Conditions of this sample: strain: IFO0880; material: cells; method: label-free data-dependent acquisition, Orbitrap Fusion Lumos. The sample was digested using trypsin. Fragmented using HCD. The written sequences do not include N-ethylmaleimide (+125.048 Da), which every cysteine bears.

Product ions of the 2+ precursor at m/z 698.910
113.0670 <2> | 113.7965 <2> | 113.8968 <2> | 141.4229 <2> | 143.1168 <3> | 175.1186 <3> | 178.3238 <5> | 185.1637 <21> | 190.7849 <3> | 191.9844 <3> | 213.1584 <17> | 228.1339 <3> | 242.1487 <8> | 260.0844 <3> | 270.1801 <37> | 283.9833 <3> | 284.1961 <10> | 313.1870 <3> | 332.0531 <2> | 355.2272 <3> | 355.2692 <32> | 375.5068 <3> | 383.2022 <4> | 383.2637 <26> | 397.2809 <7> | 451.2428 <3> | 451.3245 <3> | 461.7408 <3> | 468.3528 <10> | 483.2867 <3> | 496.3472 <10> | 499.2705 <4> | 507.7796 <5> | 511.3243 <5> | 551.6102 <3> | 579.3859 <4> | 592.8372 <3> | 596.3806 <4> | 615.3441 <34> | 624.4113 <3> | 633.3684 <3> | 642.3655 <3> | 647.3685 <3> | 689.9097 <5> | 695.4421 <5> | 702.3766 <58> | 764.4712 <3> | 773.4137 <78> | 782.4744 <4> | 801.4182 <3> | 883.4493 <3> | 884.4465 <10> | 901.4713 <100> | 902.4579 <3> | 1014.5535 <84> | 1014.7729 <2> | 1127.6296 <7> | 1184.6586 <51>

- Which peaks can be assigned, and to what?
  175.12 y1+, 185.16 a2+, 213.16 b2+, 242.15 internal-LQ, 270.18 b3+, 284.20 internal-GLL, 313.19 internal-LQA, 355.27 a4+, 383.26 b4+, 451.24 y8++, 468.35 a5+, 496.35 b5+, 499.27 y9-NH3++, 507.78 y9++, 592.84 y11++, 615.34 y5+, 624.41 b6+, 633.37 y12-H2O++, 642.37 y12++, 689.91 prec-H2O++, 695.44 b7+, 702.38 y6+, 764.47 b8-H2O+, 773.41 y7+, 782.47 b8+, 883.45 y8-H2O+, 884.45 y8-NH3+, 901.47 y8+, 1014.55 y9+, 1127.63 y10+, 1184.66 y11+

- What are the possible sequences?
  LVGLLQASPETLR, 99%

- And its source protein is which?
  RHTO0S24e01596g1_1 (RHTO0S_24e01596g, A0A061BGW2, Rhodotorula toruloides), residues 1018 to 1030 (shared; other genes: 3).

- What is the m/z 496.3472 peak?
  m/z 496.3472 = b5+; the first 5 residues (LVGLL), charge 1+.